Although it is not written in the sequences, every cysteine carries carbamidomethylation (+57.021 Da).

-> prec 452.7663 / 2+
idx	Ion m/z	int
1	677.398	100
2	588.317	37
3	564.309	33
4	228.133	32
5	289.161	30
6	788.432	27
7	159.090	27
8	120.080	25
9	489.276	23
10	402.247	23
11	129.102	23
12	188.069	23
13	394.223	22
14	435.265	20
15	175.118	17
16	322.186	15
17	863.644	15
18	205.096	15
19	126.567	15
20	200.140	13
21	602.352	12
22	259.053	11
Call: VQLELFR, 98%
Modifications: none; Formula: C42H69N11O11; Theoretical neutral mass: 903.5178 Da; Error: +0.3 ppm; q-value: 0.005; Protein: Small ribosomal subunit protein mS39 (let-630, Q9N584); Organism: Caenorhabditis elegans; Neutral mass: 903.518 Da
Annotated peaks: 175.118 [y(1)] | 322.186 [y(2)] | 435.265 [y(3)] | 564.309 [y(4)] | 677.398 [y(5)] | 228.133 [b(2)] | 788.432 [y(6)-17] | 394.223 [y(6)-18^2+] | 200.140 [a(2)] | 120.080 [F immonium]

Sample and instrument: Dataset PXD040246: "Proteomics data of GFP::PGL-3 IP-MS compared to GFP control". Sample: Caenorhabditis elegans. Conditions of this sample: material: embryos; treatment: heat stress (26 °C); extract: GFP-Trap immunoprecipitation. Proteins were digested with trypsin. Instrument = Orbitrap Exploris 480; fragmentation = HCD.